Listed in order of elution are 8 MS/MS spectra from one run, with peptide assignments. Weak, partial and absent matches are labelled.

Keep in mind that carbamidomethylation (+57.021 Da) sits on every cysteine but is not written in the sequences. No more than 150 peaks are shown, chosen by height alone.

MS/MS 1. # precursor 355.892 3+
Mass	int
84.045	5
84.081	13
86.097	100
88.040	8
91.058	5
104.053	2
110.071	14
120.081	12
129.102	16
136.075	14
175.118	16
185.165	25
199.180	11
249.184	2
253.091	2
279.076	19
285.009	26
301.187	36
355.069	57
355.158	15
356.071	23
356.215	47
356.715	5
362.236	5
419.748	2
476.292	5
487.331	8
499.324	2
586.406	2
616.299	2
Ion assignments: 84.081 -> immonium K-NH3 | 86.097 -> immonium L/I | 88.040 -> immonium D | 110.071 -> immonium H | 175.118 -> y1 | 199.180 -> a2 | 253.091 -> internal DH | 362.236 -> y6++ | 419.748 -> y7++ | 476.292 -> y8++ | 487.331 -> y4 | 586.406 -> y5
Best candidate: LLDHVLAKR isolated at M+1 (near certain)
Backbone bonds with an ion: 6 of 8 | Protein match: Threonine synthase (thrC, Q88MU7)

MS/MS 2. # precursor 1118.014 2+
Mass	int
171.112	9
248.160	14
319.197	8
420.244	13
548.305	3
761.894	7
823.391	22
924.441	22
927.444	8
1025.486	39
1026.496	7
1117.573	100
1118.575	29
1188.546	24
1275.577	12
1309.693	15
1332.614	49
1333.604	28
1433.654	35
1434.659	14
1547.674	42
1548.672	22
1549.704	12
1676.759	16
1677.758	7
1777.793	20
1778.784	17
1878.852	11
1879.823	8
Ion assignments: 171.112 -> b2 | 248.160 -> y2 | 319.197 -> y3 | 420.244 -> y4 | 548.305 -> y5 | 823.391 -> y8 | 924.441 -> y9 | 1025.486 -> y10 | 1026.496 -> y10 isotope | 1188.546 -> y11 | 1275.577 -> y12 | 1332.614 -> y13 | 1433.654 -> y14 | 1434.659 -> y14 isotope | 1547.674 -> y15 | 1548.672 -> y15 isotope | 1676.759 -> y16 | 1677.758 -> y16 isotope | 1777.793 -> y17 | 1778.784 -> y17 isotope | 1878.852 -> y18
Best candidate: GLGQTTENTGSYTTGSMQTATK isolated at M+1 (near certain)
Backbone bonds with an ion: 16 of 21 | Protein match: Outer membrane ferripyoverdine receptor FpvA, TonB-dependent (fpvA, Q88F81)

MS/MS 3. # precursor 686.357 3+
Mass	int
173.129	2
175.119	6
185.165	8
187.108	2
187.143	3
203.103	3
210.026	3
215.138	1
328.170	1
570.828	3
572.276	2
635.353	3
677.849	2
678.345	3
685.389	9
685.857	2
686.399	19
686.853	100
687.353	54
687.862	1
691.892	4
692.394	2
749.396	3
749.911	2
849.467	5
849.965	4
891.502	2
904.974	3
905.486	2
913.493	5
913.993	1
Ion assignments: 175.119 -> y1 | 203.103 -> a2 | 570.828 -> y10++ | 635.353 -> y11++ | 691.892 -> y12++ | 692.394 -> y12++ isotope | 749.396 -> y13++ | 849.467 -> y15++ | 849.965 -> y15++ isotope | 904.974 -> y16-NH3++ | 913.493 -> y16++ | 913.993 -> y16++ isotope
Best candidate: TEQSLDLESLPAEQAIRR isolated at M+1 (very likely)
Backbone bonds with an ion: 7 of 17 | Protein match: Transcriptional regulator, TetR family (PP_3527, Q88H38)

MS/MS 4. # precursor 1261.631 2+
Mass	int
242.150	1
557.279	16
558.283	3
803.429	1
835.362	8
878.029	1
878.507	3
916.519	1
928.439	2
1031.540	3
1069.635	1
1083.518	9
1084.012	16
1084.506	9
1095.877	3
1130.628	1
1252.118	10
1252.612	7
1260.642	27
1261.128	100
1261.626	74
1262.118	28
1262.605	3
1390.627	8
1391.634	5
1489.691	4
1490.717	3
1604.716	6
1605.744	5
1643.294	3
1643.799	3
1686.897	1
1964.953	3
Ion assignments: 242.150 -> b3 | 557.279 -> y5 | 558.283 -> y5 isotope | 803.429 -> b8 | 835.362 -> y7 | 916.519 -> b9 | 1031.540 -> b10 | 1083.518 -> y21++ | 1084.012 -> y21++ isotope | 1084.506 -> y21++ 2nd isotope | 1130.628 -> b11 | 1252.118 -> prec-NH3++ | 1252.612 -> prec-NH3++ isotope | 1390.627 -> y14 | 1391.634 -> y14 isotope | 1489.691 -> y15 | 1604.716 -> y16
Best candidate: ALGLPVDHIDVGGGLGVDYDGTHSR isolated at M+2 (very likely)
Backbone bonds with an ion: 8 of 24 | Protein match: Biosynthetic arginine decarboxylase (speA, Q88QC7)

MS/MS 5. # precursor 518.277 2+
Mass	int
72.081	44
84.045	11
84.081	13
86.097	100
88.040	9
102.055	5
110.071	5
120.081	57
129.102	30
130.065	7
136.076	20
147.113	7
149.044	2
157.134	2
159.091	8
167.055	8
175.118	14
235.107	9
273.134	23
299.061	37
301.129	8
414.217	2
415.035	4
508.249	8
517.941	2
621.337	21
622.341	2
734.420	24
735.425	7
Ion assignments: 84.045 -> immonium E-H2O | 86.097 -> immonium L/I | 102.055 -> immonium E | 120.081 -> immonium F | 159.091 -> immonium W | 175.118 -> y1 | 273.134 -> a2 | 301.129 -> b2 | 414.217 -> b3 | 508.249 -> y4 | 621.337 -> y5 | 622.341 -> y5 isotope | 734.420 -> y6 | 735.425 -> y6 isotope
Best candidate: NWLLFGER isolated at M+1 (very likely)
Backbone bonds with an ion: 4 of 7 | Protein match: Sulfite reductase, flavoprotein component (PP_0860, Q88PJ0)

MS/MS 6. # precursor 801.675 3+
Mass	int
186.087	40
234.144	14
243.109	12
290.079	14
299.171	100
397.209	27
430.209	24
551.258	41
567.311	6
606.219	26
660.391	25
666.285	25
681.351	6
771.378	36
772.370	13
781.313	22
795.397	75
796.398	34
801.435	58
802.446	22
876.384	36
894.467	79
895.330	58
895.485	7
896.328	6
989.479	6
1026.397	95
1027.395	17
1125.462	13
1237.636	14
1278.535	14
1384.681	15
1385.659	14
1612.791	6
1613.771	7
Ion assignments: 430.209 -> internal GVIC | 551.258 -> y5 | 666.285 -> y6 | 781.313 -> y7 | 876.384 -> b9 | 989.479 -> b10 | 1026.397 -> y9 | 1027.395 -> y9 isotope | 1125.462 -> y10 | 1278.535 -> b12
Best candidate: MAGFEPSGVICEVMNDDGTM[Oxidation]AR (likely); alternatively MAGFEPSGVICEVMNDDGTMSR (long shot)
More than one peptide fits the precursor and some of the fragments.

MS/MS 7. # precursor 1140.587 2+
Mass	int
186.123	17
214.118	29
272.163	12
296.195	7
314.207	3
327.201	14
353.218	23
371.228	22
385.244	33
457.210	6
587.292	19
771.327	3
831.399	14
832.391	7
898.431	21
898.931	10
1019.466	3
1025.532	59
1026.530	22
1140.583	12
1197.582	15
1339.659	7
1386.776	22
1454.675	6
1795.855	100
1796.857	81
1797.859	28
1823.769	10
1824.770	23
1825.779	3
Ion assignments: 296.195 -> b3-H2O | 314.207 -> b3 | 371.228 -> internal SIAV | 385.244 -> b4 | 457.210 -> internal PMLD | 587.292 -> y6 | 898.431 -> y18++ | 898.931 -> y18++ isotope | 1025.532 -> y10 | 1026.530 -> y10 isotope | 1197.582 -> y12 | 1339.659 -> y14 | 1454.675 -> y15 | 1795.855 -> y18 | 1796.857 -> y18 isotope | 1797.859 -> y18 2nd isotope
Best candidate: LSIAVPMLDAAGDPILDGSGNPR isolated at M+1 (very likely)
Backbone bonds with an ion: 8 of 22 | Protein match: Flagellar hook-associated protein 1 (flgK, Q88ES2)

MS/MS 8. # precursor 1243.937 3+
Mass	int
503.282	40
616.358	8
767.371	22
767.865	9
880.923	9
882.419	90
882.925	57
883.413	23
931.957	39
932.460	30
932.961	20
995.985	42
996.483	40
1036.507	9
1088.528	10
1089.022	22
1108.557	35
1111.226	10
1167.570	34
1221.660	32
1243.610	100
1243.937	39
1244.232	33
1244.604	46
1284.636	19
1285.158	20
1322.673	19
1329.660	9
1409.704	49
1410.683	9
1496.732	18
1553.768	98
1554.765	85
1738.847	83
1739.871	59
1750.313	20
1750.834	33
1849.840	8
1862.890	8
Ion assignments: 503.282 -> y4 | 616.358 -> y5 | 882.419 -> b16++ | 882.925 -> b16++ isotope | 931.957 -> b17++ | 932.460 -> b17++ isotope | 932.961 -> b17++ 2nd isotope | 995.985 -> b18++ | 996.483 -> b18++ isotope | 1036.507 -> b9 | 1088.528 -> b20++ | 1089.022 -> b20++ isotope | 1108.557 -> y9 | 1221.660 -> y10 | 1243.610 -> prec+++ | 1243.937 -> prec+++ isotope | 1322.673 -> y11 | 1409.704 -> y12 | 1496.732 -> y13 | 1553.768 -> y14 | 1554.765 -> y14 isotope | 1738.847 -> y16 | 1862.890 -> b17
Best candidate: VMPSISHFHLGADIEEVQGQGSSTLEDTFIDQLK isolated at M+1 (very likely)
Backbone bonds with an ion: 12 of 33 | Protein match: Mannosyltransferase (PP_1780, Q88LZ6)

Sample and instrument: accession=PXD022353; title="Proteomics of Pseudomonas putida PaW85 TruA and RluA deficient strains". Species sampled: Pseudomonas putida KT2440. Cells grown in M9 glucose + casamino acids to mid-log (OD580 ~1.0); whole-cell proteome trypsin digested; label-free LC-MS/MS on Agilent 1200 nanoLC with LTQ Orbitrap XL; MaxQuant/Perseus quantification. The peptides come from proteins digested with trypsin. Instrument | LTQ Orbitrap XL.